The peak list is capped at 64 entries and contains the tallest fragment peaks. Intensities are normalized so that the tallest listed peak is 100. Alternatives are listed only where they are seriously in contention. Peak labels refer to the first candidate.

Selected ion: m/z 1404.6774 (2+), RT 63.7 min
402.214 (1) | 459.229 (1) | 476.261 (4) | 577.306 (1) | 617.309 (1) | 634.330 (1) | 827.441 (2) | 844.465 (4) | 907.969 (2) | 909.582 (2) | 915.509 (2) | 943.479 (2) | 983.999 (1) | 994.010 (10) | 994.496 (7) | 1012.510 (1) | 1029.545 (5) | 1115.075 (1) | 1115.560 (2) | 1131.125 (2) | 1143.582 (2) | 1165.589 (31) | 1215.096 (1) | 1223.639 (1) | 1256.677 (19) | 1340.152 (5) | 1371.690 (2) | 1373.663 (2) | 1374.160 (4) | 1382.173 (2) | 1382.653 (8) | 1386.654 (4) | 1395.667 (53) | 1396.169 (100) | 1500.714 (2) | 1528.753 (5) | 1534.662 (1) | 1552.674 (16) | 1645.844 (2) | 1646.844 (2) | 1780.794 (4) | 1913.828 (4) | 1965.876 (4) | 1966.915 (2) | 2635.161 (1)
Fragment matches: y_4+ = 476.261, y_5+ +T = 577.306, y_6+ +G = 634.330, y_8+ +PI = 844.465, y_9+ +A = 915.509, y_10+ +N = 1029.545, y_11+ +N = 1143.582, y_12+ +L = 1256.677, y_13+ +D = 1371.690, y_14+ +E = 1500.714, y_17++ +GTR = 907.969, y_18++ +A = 943.479, y_19++ +T = 994.010, y_21++ +LE = 1115.075, y_22++ +T = 1165.589, y_25++ +YAD = 1340.152, b_14+ = 1552.674, y_3-NH3+ = 402.214, y_4-NH3+ = 459.229, y_6-NH3+ = 617.309, y_8-NH3+ = 827.441, y_10-NH3+ = 1012.510, b_14-H2O+ = 1534.662, p-H2O++ = 1395.667, p-NH3++ = 1396.169
Peptide matches:
1. EYADTLETAGTREDLNNAPIGTGPFR [firm, 99%]
Modifications: none; Elemental formula: C120H186N34O44; Monoisotopic mass: 2807.3362 Da; Matched intensity: 82%; Cleavages seen: 16 of 25; Protein: Extracellular solute-binding protein, family 5 (Pden_1671, A1B2M4); Location: 190-215; Protein's organism: Paracoccus denitrificans

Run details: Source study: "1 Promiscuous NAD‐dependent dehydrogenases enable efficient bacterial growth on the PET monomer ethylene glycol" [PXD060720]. The sample comes from Paracoccus denitrificans SD1. Enzyme: trypsin. The instrument was Orbitrap Exploris 480, and the fragmentation method was HCD.